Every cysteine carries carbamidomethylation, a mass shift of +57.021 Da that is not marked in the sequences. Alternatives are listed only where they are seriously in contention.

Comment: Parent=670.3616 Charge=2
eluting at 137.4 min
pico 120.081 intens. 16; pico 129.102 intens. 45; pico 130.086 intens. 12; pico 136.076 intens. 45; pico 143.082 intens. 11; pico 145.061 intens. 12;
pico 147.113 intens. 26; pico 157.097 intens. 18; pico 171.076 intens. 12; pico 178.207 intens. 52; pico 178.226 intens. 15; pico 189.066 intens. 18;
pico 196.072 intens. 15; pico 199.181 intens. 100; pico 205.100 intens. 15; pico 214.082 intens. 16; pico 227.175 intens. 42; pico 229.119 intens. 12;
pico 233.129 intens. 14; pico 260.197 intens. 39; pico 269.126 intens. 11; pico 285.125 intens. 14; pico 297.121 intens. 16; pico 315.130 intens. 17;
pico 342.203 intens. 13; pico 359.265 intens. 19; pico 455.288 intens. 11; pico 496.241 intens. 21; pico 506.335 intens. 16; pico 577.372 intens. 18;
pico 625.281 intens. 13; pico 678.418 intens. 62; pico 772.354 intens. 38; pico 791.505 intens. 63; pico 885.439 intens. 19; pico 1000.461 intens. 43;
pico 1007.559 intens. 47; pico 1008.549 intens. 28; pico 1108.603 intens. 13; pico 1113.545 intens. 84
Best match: LILDIFEYEGK
Chance of being right: 99%
Other candidates: none found
PTMs: none; Calculated monoisotopic mass: 1338.7071 Da; Intensity explained: 49%; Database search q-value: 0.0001; Measured neutral mass: 1338.709 Da
Peaks accounted for: 120.081 -> immonium F, 129.102 -> y1-H2O, 130.086 -> y1-NH3, 136.076 -> immonium Y, 147.113 -> y1, 199.181 -> a2, 227.175 -> b2, 229.119 -> internal-LD, 342.203 -> internal-ILD, 455.288 -> b4, 496.241 -> y4, 625.281 -> y5, 772.354 -> y6, 885.439 -> y7, 1000.461 -> y8, 1113.545 -> y9

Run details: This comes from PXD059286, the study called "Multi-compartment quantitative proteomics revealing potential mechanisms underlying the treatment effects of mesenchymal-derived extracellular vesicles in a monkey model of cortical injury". The sample was prepared from Macaca mulatta. Conditions of this sample: material: depleted plasma; health: cortical injury of primary motor cortex; time: 14 days after injury (before second infusion). Protein cleavage by trypsin. Fragmentation: HCD; instrument: Orbitrap Fusion Lumos.